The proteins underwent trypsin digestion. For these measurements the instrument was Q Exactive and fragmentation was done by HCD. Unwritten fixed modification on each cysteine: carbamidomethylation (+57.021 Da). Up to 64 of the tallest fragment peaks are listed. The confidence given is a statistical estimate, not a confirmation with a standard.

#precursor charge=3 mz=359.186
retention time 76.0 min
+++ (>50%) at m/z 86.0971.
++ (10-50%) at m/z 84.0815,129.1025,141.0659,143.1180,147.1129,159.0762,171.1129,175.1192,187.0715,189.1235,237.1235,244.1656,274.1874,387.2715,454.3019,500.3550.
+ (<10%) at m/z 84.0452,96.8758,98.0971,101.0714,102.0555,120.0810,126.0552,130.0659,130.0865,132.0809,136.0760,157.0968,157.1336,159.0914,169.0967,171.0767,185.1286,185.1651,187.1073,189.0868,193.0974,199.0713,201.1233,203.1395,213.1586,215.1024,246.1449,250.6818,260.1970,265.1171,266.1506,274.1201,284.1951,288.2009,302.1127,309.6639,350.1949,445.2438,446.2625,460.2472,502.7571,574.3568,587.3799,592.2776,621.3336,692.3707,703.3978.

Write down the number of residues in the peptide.
It has 9 residues.

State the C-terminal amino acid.
Residue: lysine (K).

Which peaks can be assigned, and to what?
84.05: imm(E-H2O), 84.08: imm(K-NH3), 86.10: imm(L/I), 102.06: imm(E), 129.10: y1-H2O+, 130.09: y1-NH3+, 147.11: y1+, 159.08: a2+, 159.09: imm(W), 187.07: b2+, 260.20: y2+, 445.24: y7++, 446.26: y4+, 502.76: y8++, 574.36: y5+, 703.40: y6+

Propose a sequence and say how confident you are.
ADWEKGEIK (0.99)

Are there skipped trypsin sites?
n = 1; after K5.

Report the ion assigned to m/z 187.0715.
The peak at m/z 187.0715 is assigned to b2+, which represents the first 2 residues (AD), charge 1+.

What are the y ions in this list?
y1, y2, y4, y5, y6, y7 and y8.